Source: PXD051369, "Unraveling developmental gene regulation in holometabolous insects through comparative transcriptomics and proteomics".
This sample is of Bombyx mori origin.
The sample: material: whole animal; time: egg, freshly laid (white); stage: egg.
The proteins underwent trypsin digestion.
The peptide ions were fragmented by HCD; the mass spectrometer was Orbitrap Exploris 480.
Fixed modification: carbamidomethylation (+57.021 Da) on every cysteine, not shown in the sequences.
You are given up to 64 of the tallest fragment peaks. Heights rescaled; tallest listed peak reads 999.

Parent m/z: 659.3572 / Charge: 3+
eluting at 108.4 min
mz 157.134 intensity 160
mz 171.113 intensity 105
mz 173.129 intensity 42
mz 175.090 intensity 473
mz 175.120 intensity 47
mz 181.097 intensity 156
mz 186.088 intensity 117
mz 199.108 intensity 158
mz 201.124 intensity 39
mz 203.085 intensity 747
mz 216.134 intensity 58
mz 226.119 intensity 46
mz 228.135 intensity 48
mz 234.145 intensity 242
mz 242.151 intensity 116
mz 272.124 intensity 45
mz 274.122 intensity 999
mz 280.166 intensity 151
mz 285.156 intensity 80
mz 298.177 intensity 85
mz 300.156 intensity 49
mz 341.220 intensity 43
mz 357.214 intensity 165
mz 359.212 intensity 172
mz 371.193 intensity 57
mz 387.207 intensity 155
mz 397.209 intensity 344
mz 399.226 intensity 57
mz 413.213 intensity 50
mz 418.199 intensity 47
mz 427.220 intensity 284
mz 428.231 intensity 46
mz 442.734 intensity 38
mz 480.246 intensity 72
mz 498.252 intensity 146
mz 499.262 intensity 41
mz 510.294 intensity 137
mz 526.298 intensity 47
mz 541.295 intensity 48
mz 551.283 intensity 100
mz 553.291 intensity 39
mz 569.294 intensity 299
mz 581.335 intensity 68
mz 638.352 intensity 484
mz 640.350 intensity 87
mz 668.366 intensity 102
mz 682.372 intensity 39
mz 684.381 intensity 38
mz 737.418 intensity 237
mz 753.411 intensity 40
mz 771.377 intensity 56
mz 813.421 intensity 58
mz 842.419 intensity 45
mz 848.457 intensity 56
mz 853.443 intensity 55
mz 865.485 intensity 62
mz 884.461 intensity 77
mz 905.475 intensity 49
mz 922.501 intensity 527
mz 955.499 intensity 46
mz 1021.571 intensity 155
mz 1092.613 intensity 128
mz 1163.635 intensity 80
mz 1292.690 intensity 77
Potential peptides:
- AMAIPTVEAAVGQVGAIYSK (99%)
Formula: C88H146N22O27S
Precursor mass error: +2.5 ppm
Share of listed intensity explained: 81%
Bond coverage: 15 of 19
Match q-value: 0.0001
Matched peaks:
m/z 234.145: y2 +SK
m/z 397.209: y3 +Y
m/z 199.108: y3^2+
m/z 510.294: y4 +I
m/z 581.335: y5 +A
m/z 638.352: y6 +G
m/z 737.418: y7 +V
m/z 865.485: y8 +Q
m/z 922.501: y9 +G
m/z 1021.571: y10 +V
m/z 1092.613: y11 +A
m/z 1163.635: y12 +A
m/z 1292.690: y13 +E
m/z 203.085: b2 +AM
m/z 274.122: b3 +A
m/z 387.207: b4 +I
m/z 684.381: b7 +PTV
m/z 813.421: b8 +E
m/z 884.461: b9 +A
m/z 955.499: b10 +A
m/z 216.134: y2-H2O
m/z 848.457: y8-NH3
m/z 905.475: y9-NH3
m/z 175.090: a2
m/z 359.212: a4
m/z 171.113: int. AV
m/z 173.129: int. TV-CO
m/z 186.088: int. GQ
m/z 201.124: int. TV
m/z 228.135: int. QV
m/z 242.151: int. AAV
m/z 272.124: int. EAA
m/z 280.166: int. PTV-H2O
m/z 285.156: int. VGQ
m/z 298.177: int. PTV
m/z 300.156: int. VEA
m/z 341.220: int. VGAI
m/z 371.193: int. VEAA
m/z 427.220: int. PTVE
m/z 569.294: int. PTVEAA